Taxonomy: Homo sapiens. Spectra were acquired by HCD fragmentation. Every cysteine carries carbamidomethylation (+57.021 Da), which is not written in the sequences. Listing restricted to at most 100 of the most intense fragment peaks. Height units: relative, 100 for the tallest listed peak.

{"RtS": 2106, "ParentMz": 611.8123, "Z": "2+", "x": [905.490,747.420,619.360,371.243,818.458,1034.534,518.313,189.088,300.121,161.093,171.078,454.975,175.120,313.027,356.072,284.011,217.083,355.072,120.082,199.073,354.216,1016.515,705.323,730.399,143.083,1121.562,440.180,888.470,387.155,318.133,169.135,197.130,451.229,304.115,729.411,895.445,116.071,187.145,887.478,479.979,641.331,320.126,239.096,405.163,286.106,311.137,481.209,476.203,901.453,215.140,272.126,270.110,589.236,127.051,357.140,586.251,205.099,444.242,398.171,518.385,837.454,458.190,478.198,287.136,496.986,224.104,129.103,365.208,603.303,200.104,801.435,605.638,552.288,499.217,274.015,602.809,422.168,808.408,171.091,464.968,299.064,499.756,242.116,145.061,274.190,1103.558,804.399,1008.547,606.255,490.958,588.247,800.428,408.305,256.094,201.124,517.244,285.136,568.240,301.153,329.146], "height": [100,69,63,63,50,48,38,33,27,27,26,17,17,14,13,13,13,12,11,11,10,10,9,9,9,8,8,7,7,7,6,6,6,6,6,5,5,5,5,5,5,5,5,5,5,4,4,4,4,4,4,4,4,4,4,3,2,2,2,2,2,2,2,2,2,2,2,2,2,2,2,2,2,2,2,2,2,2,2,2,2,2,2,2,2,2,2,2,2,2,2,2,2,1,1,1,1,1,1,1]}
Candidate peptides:
#1 TSESAQTFPVR [almost certain, 99%]
Mods: none
Chemical formula: C52H83N15O19
Cleavages seen: 10 of 10
From protein: Thrombospondin type-1 domain-containing protein 4 (THSD4, Q6ZMP0)
Location: 582-592
Order not fixed by the main ion series: none
Explained peaks: immonium F (120.082), a2 (161.093), int. PV-CO (169.135), b2-H2O (171.078), y1 (175.120), b2 (189.088), int. PV (197.130), int. SE-H2O (199.073), int. AQ (200.104), int. SE (217.083), y2 (274.190), int. SES-H2O (286.106), int. SAQ (287.136), b3-H2O (300.121), int. AQT (301.153), int. SES (304.115), b3 (318.133), y3-NH3 (354.216), y6-H2O 2+ (365.208), y3 (371.243), b4-H2O (387.155), b4 (405.163), y8-H2O 2+ (444.242), b5-H2O (458.190), b5 (476.203), y4 (518.313), b6-H2O (586.251), precursor-H2O 2+ (602.809), precursor-NH3 2+ (603.303), y5 (619.360), y6-H2O (729.411), y6-NH3 (730.399), y6 (747.420), y7-NH3 (801.435), y7 (818.458), y8-H2O (887.478), y8-NH3 (888.470), y8 (905.490), y9-H2O (1016.515), y9 (1034.534), y10-H2O (1103.558), y10 (1121.562)